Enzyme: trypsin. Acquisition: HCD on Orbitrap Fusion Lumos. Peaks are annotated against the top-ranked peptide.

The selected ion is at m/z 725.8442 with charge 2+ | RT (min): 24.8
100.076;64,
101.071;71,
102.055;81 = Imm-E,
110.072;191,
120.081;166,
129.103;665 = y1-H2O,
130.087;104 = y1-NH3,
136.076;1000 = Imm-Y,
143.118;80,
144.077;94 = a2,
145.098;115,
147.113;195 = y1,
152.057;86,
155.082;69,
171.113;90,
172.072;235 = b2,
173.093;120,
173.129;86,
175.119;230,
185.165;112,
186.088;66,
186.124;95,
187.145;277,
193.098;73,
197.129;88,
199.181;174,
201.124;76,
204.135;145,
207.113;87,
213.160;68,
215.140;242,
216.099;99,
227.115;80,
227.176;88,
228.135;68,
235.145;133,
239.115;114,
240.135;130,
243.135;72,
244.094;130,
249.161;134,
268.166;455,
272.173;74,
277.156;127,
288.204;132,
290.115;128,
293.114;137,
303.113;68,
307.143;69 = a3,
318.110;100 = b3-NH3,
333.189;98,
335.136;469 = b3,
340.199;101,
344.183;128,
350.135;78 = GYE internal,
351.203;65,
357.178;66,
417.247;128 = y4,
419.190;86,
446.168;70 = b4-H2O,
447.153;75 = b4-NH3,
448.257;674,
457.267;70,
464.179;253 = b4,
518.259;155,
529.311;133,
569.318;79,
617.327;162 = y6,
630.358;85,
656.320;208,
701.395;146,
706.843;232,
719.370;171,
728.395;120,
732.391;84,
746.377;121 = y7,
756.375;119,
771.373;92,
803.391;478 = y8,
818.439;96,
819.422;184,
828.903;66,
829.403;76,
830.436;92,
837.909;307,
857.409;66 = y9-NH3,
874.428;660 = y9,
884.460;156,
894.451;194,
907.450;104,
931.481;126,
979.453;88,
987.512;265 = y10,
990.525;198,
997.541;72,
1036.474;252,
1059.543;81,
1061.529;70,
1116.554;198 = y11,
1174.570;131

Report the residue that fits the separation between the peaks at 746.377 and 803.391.
The interval measures 57.014 and matches glycine (G), residue mass 57.021.

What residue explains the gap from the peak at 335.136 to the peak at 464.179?
The residue matching the gap of 129.043 is glutamate (E), residue mass 129.043.

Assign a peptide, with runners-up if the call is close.
* NGYEIAGEAENGVK - 98%

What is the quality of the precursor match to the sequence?
Compared with the calculated m/z (725.8441), the error amounts to +0.2 ppm.